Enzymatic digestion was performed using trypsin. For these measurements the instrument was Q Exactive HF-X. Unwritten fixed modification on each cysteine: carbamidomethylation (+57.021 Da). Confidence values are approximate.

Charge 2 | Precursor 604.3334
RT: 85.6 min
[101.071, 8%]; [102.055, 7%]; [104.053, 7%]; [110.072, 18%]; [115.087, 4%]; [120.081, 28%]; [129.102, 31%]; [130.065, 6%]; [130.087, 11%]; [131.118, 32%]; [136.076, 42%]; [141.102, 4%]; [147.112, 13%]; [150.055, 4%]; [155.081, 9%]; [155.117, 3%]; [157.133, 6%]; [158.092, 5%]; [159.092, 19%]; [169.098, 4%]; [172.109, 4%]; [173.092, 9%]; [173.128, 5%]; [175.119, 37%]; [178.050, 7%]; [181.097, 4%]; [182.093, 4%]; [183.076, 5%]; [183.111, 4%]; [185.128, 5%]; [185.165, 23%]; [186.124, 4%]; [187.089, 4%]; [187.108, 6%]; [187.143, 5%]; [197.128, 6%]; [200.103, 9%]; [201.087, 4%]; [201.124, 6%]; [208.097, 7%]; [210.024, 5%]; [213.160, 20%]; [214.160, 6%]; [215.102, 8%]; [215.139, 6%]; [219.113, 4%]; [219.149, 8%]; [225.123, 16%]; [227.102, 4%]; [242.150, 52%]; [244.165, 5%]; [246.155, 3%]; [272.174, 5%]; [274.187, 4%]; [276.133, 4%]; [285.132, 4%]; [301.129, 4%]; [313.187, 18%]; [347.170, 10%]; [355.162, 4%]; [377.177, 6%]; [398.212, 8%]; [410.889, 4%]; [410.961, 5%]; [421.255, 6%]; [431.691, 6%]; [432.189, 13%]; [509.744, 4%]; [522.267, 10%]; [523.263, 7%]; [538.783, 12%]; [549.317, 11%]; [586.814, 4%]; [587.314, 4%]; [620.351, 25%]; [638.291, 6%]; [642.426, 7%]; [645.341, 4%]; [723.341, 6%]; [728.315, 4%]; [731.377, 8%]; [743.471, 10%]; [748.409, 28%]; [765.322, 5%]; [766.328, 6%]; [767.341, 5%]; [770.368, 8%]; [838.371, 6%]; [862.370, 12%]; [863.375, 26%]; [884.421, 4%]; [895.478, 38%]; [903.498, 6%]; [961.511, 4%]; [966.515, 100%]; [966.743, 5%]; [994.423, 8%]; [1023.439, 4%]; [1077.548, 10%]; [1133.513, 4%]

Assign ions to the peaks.
175.119 y(1) +R; 274.187 y(2) +V; 421.255 y(3) +F; 549.317 y(4) +Q; 620.351 y(5) +A; 748.409 y(6) +Q; 895.478 y(7) +F; 966.515 y(8) +A; 242.150 b(2) +LQ; 313.187 b(3) +A; 158.092 y(1)-NH3; 731.377 y(6)-NH3; 1077.548 y(9)-NH3; 225.123 b(2)-NH3; 347.170 internal QAF; 101.071 imm. Q; 120.081 imm. F

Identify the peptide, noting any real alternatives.
LQAFQAQFVR
Estimated confidence: almost certain

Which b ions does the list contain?
b2 and b3.

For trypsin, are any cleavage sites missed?
No, none.